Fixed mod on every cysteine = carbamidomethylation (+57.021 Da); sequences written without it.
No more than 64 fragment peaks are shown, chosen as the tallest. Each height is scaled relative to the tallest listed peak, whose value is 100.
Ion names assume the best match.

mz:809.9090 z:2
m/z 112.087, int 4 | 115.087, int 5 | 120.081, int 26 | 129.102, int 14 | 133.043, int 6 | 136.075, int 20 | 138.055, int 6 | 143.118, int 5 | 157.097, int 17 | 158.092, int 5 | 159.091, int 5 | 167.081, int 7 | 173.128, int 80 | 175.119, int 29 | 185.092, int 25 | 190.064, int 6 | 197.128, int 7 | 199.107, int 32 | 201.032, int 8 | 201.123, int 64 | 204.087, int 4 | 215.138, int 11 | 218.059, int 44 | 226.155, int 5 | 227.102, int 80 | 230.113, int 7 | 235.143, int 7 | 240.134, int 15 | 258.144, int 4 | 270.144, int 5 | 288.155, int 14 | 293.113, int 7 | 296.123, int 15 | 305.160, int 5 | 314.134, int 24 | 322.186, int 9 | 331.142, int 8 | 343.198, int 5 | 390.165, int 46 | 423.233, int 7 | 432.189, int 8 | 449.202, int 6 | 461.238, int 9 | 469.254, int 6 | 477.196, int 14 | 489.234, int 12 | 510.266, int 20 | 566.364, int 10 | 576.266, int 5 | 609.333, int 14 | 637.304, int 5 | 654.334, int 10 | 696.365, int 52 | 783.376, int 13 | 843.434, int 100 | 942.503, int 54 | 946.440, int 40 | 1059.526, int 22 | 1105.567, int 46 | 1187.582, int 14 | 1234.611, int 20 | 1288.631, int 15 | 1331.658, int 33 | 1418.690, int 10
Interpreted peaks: 175.119 (y1+ +R) | 322.186 (y2+ +F) | 423.233 (y3+ +T) | 510.266 (y4+ +S) | 609.333 (y5+ +V) | 696.365 (y6+ +S) | 843.434 (y7+ +F) | 942.503 (y8+ +V) | 1105.567 (y9+ +Y) | 1234.611 (y10+ +E) | 1331.658 (y11+ +P) | 1418.690 (y12+ +S) | 201.123 (b2+ +SL) | 288.155 (b3+ +S) | 158.092 (y1-NH3+) | 305.160 (y2-NH3+) | 270.144 (b3-H2O+) | 173.128 (a2+) | 157.097 (internal SP-CO) | 167.081 (internal SP-H2O) | 185.092 (internal SP) | 199.107 (internal PE-CO) | 227.102 (internal PE) | 293.113 (internal EY) | 296.123 (internal SPE-H2O) | 314.134 (internal SPE) | 390.165 (internal PEY) | 477.196 (internal SPEY) | 489.234 (internal PEYV) | 112.087 (immonium R-NH3) | 120.081 (immonium F) | 136.075 (immonium Y)
Best match: SLSPEYVFSVSTFR
How sure: secure
Molecular formula: C75H111N17O23 | Calculated monoisotopic mass: 1617.8039 Da | Matched intensity: 73% | Bond coverage: 12 of 13 | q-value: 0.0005 | Protein: Collagen alpha-3(VI) chain (COL6A3, P12111) | Residues: 1382-1395 | Organism: Homo sapiens | Precursor neutral mass: 1617.803 Da | Order not fixed by the main ion series: S1-L2

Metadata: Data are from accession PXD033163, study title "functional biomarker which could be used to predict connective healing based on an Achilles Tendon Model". Source organism: Homo sapiens. Experimental condition: material: Achilles tendon biopsy; clinical group: acute Achilles tendon rupture; method: C18 nanoLC, Q Exactive HF, data-dependent HCD. The digest was prepared with trypsin. How were the ions fragmented? By HCD.